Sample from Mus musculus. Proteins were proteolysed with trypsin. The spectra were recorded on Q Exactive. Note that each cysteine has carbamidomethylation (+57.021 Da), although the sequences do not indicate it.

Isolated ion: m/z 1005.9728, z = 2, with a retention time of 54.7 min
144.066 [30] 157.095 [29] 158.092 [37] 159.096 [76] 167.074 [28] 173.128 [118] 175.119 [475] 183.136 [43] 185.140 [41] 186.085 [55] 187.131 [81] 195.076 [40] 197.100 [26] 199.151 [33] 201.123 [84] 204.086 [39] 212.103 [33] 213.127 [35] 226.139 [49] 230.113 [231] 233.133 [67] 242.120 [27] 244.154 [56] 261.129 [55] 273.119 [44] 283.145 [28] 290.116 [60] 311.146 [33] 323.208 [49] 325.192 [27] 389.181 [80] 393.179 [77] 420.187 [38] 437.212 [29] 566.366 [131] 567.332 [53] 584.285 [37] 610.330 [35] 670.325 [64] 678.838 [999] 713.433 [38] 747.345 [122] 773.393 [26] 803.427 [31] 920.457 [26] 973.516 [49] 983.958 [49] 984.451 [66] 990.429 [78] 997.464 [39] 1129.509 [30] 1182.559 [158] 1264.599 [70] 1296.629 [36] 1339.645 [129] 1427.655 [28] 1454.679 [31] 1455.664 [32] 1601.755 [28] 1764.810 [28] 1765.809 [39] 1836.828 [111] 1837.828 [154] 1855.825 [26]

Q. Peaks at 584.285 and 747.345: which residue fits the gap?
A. Difference 163.060, in line with tyrosine (Y) (residue mass 163.063).

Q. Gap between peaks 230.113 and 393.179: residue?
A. Subtraction gives 163.066, which matches the residue mass of tyrosine (Y) (163.063).

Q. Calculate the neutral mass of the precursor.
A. 2009.931 Da, i.e. (m/z − 1.00728) × 2.

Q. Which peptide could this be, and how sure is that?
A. TQYFDPLRNEYFFDR - firm

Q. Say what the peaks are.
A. 158.09 [y1-NH3], 175.12 [y1], 212.10 [b2-H2O], 230.11 [b2], 273.12 [y2-NH3], 393.18 [b3], 420.19 [y3-NH3], 437.21 [y3], 584.29 [y4], 610.33 [internal PLRNE], 670.33 [y10-NH3 2+], 678.84 [y10 2+], 747.35 [y5], 773.39 [internal PLRNEY], 990.43 [y7], 997.46 [p-NH3 2+], 1129.51 [y8-NH3], 1264.60 [b10], 1339.65 [y10-NH3], 1427.66 [b11], 1454.68 [y11-NH3], 1601.76 [y12-NH3], 1764.81 [y13-NH3], 1765.81 [y13-NH3 13C], 1836.83 [b14], 1837.83 [b14 13C]

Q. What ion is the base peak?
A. m/z: 678.838 | Ion: y10 2+ | Description: the last 10 residues (PLRNEYFFDR), charge 2+

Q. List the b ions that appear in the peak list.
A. b2, b3, b10, b11 and b14.

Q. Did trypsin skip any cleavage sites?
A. 1 missed: after R8.